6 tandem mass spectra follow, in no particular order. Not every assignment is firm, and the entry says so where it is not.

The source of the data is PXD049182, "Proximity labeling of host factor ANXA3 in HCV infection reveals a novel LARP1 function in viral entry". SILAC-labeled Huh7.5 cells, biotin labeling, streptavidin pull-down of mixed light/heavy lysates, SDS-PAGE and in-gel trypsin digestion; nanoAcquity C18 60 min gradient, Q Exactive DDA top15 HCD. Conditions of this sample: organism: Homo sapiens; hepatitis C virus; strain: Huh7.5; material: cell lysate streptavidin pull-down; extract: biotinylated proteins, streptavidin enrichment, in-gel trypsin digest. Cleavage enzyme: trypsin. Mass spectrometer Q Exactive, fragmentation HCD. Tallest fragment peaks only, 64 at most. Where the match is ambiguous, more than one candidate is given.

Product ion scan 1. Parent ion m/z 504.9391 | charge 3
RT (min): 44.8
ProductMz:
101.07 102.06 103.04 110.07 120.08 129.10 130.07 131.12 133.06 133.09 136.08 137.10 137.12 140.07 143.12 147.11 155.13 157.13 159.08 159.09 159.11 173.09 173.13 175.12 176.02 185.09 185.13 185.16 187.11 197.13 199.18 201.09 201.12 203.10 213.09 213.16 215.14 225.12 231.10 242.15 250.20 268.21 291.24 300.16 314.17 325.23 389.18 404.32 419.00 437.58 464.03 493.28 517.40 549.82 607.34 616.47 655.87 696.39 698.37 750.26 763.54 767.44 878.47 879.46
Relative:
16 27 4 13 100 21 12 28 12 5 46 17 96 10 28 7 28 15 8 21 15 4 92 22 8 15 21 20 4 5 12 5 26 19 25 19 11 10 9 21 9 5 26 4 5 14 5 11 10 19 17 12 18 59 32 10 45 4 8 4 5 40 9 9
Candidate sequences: {"TEM(ox)ENEFVLIK(+8)K(+8)": "90%"}
Ion assignments: 155.13 = y1, 291.24 = y2, 404.32 = y3, 517.40 = y4, 616.47 = y5, 763.54 = y6, 231.10 = b2, 750.26 = b6, 137.12 = y1-H2O, 213.09 = b2-H2O, 203.10 = a2, 102.06 = Imm-E, 120.08 = Imm-F

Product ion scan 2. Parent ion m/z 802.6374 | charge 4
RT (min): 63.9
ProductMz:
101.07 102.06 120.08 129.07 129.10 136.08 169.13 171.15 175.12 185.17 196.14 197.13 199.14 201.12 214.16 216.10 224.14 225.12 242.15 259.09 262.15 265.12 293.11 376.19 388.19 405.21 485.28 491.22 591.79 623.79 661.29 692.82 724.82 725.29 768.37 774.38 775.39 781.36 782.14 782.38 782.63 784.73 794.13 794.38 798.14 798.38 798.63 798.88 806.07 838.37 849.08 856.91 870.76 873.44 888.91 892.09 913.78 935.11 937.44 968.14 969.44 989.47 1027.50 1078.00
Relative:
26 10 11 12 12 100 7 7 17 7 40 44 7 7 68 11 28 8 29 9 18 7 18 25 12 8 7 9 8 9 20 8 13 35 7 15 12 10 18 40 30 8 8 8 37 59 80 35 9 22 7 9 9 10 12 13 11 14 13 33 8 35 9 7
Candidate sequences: {"QLYEEEIRELQSQISDTSVVLSM(ox)DNSR + a sodium ion in place of a proton (+21.982 Da) (site open)": "90%"}
Ion assignments: 175.12 = y1, 262.15 = y2, 376.19 = y3, 491.22 = y4, 725.29 = y6, 838.37 = y7, 937.44 = y8, 724.82 = y13^2, 781.36 = y14^2, 888.91 = y16^2, 768.37 = y20^3, 806.07 = y21^3, 849.08 = y22^3, 892.09 = y23^3, 935.11 = y24^3, 989.47 = y25^3, 242.15 = b2, 405.21 = b3, 661.29 = y6-CH4SO, 774.38 = y7-CH4SO, 873.44 = y8-CH4SO, 692.82 = y13-CH4SO^2, 856.91 = y16-CH4SO^2, 224.14 = b2-H2O, 225.12 = b2-NH3, 388.19 = b3-NH3, 1078.00 = b18-NH3^2, 101.07 = a1, 214.16 = a2, 798.14 = p-H2O^4, 798.38 = p-NH3^4, 171.15 = int. VV-CO, 199.14 = int. VV, 201.12 = int. IS, 216.10 = int. QS, 259.09 = int. EE, 265.12 = int. YE-CO, 293.11 = int. YE, 102.06 = Imm-E, 136.08 = Imm-Y, 798.63 = p-NH3^4 M+1, 798.88 = p-NH3^4 M+2

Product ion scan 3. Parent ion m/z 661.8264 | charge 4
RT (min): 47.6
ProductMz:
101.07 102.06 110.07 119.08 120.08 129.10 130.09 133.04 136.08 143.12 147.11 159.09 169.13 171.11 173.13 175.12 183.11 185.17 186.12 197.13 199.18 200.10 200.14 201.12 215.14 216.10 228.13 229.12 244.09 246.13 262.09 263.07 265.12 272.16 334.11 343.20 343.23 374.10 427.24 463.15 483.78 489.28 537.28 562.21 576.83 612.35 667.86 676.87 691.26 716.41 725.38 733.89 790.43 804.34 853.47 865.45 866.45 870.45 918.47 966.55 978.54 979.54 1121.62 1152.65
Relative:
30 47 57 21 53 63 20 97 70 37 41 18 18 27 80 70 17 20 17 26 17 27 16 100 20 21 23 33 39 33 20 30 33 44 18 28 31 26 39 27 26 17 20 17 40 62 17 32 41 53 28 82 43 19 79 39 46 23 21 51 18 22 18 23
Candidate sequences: {"VEDM(ox)AELTC(cam)LNEASVLHNLK(cam)ER": "45%", "VEDM(ox)AELTC(cam)LNEASVLHNLKE(cam)R": "25%", "another sequence or form": "30%"}
Ion assignments for the leading candidate: 175.12 = y1, 489.28 = y3, 716.41 = y5, 853.47 = y6, 427.24 = y6^2, 966.55 = y7, 483.78 = y7^2, 1152.65 = y9, 576.83 = y9^2, 612.35 = y10^2, 676.87 = y11^2, 733.89 = y12^2, 790.43 = y13^2, 870.45 = y14^2, 229.12 = b2, 562.21 = b5, 691.26 = b6, 667.86 = y11-H2O^2, 725.38 = y12-NH3^2, 201.12 = a2, 197.13 = int. LT-H2O, 200.14 = int. LN-CO, 215.14 = int. LT, 216.10 = int. NE-CO, 228.13 = int. LN, 244.09 = int. NE, 262.09 = int. TC(cam), 263.07 = int. DM(ox), 334.11 = int. DM(ox)A, 463.15 = int. EDM(ox)A, 102.06 = Imm-E, 110.07 = Imm-H, 133.04 = Imm-C(cam)

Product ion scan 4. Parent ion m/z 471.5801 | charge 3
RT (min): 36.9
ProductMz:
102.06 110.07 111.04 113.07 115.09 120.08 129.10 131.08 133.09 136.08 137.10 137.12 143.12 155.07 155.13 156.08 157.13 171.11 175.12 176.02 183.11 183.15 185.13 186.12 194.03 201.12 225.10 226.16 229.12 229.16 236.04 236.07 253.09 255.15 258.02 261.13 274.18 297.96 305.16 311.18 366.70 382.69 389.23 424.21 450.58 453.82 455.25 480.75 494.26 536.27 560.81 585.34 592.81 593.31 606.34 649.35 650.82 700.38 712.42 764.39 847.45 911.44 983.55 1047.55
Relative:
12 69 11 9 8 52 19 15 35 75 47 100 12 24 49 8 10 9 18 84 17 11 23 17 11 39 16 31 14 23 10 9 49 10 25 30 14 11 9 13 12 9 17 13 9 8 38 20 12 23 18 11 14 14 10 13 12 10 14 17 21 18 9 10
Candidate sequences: {"LDHK(+8)FDLM(ox)YAK(+8)": "99%"}
Ion assignments: 155.13 = y1, 226.16 = y2, 389.23 = y3, 536.27 = y4, 911.44 = y7, 1047.55 = y8, 592.81 = y9^2, 229.12 = b2, 649.35 = b5, 764.39 = b6, 382.69 = b6^2, 137.12 = y1-H2O, 700.38 = y6-CH4SO, 847.45 = y7-CH4SO, 983.55 = y8-CH4SO, 560.81 = y9-CH4SO^2, 201.12 = a2, 110.07 = Imm-H, 120.08 = Imm-F, 136.08 = Imm-Y, 593.31 = y9^2 M+1

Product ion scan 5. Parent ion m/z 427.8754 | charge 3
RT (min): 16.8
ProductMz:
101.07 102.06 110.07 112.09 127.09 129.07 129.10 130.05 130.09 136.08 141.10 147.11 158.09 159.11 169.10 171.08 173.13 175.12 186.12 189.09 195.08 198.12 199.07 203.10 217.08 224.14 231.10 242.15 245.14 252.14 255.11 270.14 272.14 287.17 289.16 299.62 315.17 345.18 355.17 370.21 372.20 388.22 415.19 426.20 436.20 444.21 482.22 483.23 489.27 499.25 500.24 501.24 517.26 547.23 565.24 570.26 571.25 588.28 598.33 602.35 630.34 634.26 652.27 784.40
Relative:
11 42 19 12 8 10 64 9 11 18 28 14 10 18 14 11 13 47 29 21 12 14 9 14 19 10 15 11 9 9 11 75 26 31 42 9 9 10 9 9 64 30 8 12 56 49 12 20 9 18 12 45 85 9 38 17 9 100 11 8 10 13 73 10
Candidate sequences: {"(cam)-TKTEISEM(ox)NR": "35%", "TK(cam)TEISEM(ox)NR": "35%", "another sequence or form": "30%"}
Ion assignments for the leading candidate: 175.12 = y1, 289.16 = y2, 436.20 = y3, 565.24 = y4, 652.27 = y5, 287.17 = b2, 388.22 = b3, 517.26 = b4, 630.34 = b5, 158.09 = y1-NH3, 272.14 = y2-NH3, 372.20 = y3-CH4SO, 501.24 = y4-CH4SO, 547.23 = y4-H2O, 588.28 = y5-CH4SO, 634.26 = y5-H2O, 270.14 = b2-NH3, 370.21 = b3-H2O, 499.25 = b4-H2O, 500.24 = b4-NH3, 602.35 = a5, 102.06 = Imm-E, 112.09 = Imm-R-NH3

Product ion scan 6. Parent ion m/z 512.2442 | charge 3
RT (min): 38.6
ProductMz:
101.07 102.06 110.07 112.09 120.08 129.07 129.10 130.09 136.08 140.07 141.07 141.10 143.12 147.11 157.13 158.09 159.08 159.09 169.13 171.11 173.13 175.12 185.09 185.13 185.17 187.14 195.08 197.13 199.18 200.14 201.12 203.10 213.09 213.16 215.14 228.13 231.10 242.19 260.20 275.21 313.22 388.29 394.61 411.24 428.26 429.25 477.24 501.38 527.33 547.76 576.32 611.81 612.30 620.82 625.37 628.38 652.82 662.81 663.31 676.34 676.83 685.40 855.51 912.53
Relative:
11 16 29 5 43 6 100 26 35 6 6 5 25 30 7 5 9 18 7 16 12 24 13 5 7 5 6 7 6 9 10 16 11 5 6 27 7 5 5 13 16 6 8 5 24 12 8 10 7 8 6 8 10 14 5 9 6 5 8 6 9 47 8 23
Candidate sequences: {"TEM(ox)ENEFVLIKK plus a calcium ion in place of two protons (+37.947 Da), site not determined": "40%", "another sequence or form": "60%"}
Ion assignments: 147.11 = y1, 275.21 = y2, 388.29 = y3, 501.38 = y4, 652.82 = y10^2, 231.10 = b2, 129.10 = y1-H2O, 130.09 = y1-NH3, 620.82 = y10-CH4SO^2, 213.09 = b2-H2O, 203.10 = a2, 102.06 = Imm-E, 120.08 = Imm-F